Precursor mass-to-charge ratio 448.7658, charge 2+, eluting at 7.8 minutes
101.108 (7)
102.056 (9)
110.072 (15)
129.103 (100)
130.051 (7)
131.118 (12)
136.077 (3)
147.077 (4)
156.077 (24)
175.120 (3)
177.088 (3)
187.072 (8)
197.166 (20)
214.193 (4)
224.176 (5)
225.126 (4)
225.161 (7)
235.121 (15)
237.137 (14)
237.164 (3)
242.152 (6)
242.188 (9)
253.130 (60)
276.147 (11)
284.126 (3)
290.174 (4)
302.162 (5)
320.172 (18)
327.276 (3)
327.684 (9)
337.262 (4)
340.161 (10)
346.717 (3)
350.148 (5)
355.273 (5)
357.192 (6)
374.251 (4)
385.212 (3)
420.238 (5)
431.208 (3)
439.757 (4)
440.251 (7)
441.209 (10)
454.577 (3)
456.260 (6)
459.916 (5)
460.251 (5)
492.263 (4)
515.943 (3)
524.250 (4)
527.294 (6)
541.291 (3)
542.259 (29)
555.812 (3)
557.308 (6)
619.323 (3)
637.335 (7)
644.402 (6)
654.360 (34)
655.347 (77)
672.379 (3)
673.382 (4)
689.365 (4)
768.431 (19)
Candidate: KIITTSPH, high
PTMs: none
Cleavages seen: 7 of 7
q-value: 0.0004
Fragment matches: 156.08 y_1, 253.13 y_2, 340.16 y_3, 441.21 y_4, 542.26 y_5, 655.35 y_6, 768.43 y_7, 242.19 b_2, 355.27 b_3, 644.40 b_6, 235.12 y_2-H2O, 524.25 y_5-H2O, 637.34 y_6-H2O, 224.18 b_2-H2O, 225.16 b_2-NH3, 337.26 b_3-H2O, 101.11 a_1, 214.19 a_2, 327.28 a_3, 439.76 prec-H2O++, 440.25 prec-NH3++, 110.07 imm(H)

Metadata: The sample derives from Desulfofundulus sp. TPOSR. The sample: strain: TPOSR (DSM 110707); genome: GCF_011393055.1; material: cells; treatment: methanol (20 mM) as electron donor; time: mid-exponential phase. Cleaved with trypsin. Spectra were acquired by HCD fragmentation; the instrument was Orbitrap Exploris 480.